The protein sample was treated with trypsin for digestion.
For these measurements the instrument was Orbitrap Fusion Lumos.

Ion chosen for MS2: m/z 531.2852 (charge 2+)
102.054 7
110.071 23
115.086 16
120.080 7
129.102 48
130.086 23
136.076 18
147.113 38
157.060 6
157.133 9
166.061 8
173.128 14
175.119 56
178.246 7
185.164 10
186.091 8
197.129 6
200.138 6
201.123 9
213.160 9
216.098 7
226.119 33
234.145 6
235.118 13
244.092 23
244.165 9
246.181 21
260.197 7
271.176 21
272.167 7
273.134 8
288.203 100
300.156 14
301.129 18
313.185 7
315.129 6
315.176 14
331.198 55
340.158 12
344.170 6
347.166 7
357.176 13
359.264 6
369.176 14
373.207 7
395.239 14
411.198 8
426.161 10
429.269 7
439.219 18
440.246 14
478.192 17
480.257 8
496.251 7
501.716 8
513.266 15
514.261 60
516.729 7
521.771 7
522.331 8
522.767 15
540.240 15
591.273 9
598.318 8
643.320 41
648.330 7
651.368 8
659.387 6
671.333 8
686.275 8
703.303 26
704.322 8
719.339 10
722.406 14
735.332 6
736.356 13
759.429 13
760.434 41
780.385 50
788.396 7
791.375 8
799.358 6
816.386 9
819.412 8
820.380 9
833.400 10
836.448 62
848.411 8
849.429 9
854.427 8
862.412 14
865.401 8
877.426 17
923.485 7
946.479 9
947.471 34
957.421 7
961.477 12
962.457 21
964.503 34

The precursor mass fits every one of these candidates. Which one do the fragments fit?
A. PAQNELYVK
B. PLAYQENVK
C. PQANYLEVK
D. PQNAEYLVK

(D)
b and y ions with a match: 8 for A, 5 for B, 8 for C and 14 for D.

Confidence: 99%
What each peak is: 836.448 (y7) | 129.102 (y1-H2O) | 147.113 (y1) | 964.503 (y8) | 226.119 (b2) | 703.303 (b6) | 130.086 (y1-NH3) | 246.181 (y2) | 136.076 (Imm-Y) | 478.192 (internal NAEY) | 522.767 (precursor-NH3^2) | 540.240 (b5) | 722.406 (y6) | 340.158 (b3) | 816.386 (b7) | 411.198 (b4) | 651.368 (y5) | 686.275 (b6-NH3) | 522.331 (y4) | 102.054 (Imm-E) | 788.396 (a7) | 799.358 (b7-NH3) | 359.264 (y3) | 315.129 (internal NAE)